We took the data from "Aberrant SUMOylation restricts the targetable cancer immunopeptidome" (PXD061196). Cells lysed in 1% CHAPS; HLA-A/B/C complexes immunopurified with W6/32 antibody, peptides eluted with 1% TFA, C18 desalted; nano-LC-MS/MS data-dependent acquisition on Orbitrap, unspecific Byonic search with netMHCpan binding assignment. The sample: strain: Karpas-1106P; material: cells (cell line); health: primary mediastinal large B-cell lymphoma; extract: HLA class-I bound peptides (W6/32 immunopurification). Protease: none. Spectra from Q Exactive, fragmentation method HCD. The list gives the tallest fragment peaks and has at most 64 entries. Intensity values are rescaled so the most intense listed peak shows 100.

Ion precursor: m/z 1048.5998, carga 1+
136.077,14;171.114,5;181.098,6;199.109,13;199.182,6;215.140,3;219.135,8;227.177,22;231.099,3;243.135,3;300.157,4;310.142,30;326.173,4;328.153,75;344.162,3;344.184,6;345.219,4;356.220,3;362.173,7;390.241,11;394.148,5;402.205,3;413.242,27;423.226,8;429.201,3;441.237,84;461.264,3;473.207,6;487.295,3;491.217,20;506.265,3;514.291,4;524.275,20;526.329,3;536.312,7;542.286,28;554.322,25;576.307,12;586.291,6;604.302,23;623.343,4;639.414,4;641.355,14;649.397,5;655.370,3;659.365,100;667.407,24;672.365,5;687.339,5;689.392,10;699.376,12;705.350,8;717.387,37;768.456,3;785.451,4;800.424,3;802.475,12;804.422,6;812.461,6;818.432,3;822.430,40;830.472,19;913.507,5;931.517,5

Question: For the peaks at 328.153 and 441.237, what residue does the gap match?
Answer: A residue mass of 113.084, that of leucine or isoleucine (L/I), matches the observed gap of 113.084.

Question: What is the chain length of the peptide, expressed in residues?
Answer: 9 amino acid residues.

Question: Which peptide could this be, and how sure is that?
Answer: {"PTEILYLTV": "high, 85%", "another sequence or form": "very low, 15%"}

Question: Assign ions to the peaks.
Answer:
136.077: imm(Y)
171.114: a2
199.109: b2
219.135: y2
300.157: a3
326.173: int TEI-H2O
328.153: b3
344.184: int TEI
356.220: int EIL
390.241: int ILY
413.242: a4
423.226: b4-H2O
441.237: b4
526.329: a5
536.312: b5-H2O
554.322: b5
689.392: a6
699.376: b6-H2O
717.387: b6
802.475: a7
812.461: b7-H2O
830.472: b7
913.507: b8-H2O
931.517: b8

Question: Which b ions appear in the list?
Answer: b2, b3, b4, b5, b6, b7 and b8.

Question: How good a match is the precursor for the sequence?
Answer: m/z calculated: 1048.5925. Resulting error: +7.0 ppm.

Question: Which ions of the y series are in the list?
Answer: y2.

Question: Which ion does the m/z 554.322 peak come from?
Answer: m/z 554.322, ion b5, the first 5 residues (PTEIL), charge 1+.